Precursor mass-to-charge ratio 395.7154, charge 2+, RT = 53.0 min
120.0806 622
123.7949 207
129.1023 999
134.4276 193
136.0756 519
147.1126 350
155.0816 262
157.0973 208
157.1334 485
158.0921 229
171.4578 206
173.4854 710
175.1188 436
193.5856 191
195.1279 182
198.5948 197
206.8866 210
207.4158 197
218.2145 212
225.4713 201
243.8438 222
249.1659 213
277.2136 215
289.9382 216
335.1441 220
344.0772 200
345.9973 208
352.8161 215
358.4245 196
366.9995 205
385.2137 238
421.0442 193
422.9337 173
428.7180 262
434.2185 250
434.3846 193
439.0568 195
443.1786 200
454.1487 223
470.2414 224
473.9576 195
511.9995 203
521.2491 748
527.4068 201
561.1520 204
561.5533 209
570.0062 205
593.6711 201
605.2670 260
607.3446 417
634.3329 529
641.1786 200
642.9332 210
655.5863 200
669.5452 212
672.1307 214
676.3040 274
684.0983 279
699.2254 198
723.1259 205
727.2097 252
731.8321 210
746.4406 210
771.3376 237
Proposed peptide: GVLSAMGR 95%
Mods: none; Molecular formula: C32H59N11O10S; Theoretical neutral mass: 789.4167 Da; Cleavages seen: 4 of 7; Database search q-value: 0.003; Protein: Fe-assimilating protein 1 (h43, Q9LD42); Residues: 327-334; Organism: Chlamydomonas reinhardtii; Neutral mass: 789.416 Da; Residues the ladder does not order: G1-V2, A5-G7
Peak labels:
120.0806 622 ?
123.7949 207 ?
129.1023 999 a2
134.4276 193 ?
136.0756 519 ?
147.1126 350 ?
155.0816 262 ?
157.0973 208 b2
157.1334 485 ?
158.0921 229 y1-NH3
171.4578 206 ?
173.4854 710 ?
175.1188 436 y1
193.5856 191 ?
195.1279 182 ?
198.5948 197 ?
206.8866 210 ?
207.4158 197 ?
218.2145 212 ?
225.4713 201 ?
243.8438 222 ?
249.1659 213 ?
277.2136 215 ?
289.9382 216 ?
335.1441 220 ?
344.0772 200 ?
345.9973 208 ?
352.8161 215 ?
358.4245 196 ?
366.9995 205 ?
385.2137 238 ?
421.0442 193 ?
422.9337 173 ?
428.7180 262 ?
434.2185 250 y4
434.3846 193 ?
439.0568 195 ?
443.1786 200 ?
454.1487 223 ?
470.2414 224 ?
473.9576 195 ?
511.9995 203 ?
521.2491 748 y5
527.4068 201 ?
561.1520 204 ?
561.5533 209 ?
570.0062 205 ?
593.6711 201 ?
605.2670 260 ?
607.3446 417 ?
634.3329 529 y6
641.1786 200 ?
642.9332 210 ?
655.5863 200 ?
669.5452 212 ?
672.1307 214 ?
676.3040 274 ?
684.0983 279 ?
699.2254 198 ?
723.1259 205 ?
727.2097 252 ?
731.8321 210 ?
746.4406 210 ?
771.3376 237 ?

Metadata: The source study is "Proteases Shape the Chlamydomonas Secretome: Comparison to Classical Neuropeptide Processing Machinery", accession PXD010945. Sample source (organism): Chlamydomonas reinhardtii. Sample details: material: soluble secretome of mating gametes; extract: SDS-PAGE gel slice, tryptic digest. Enzyme used for proteolysis: trypsin. Acquired on Orbitrap Fusion.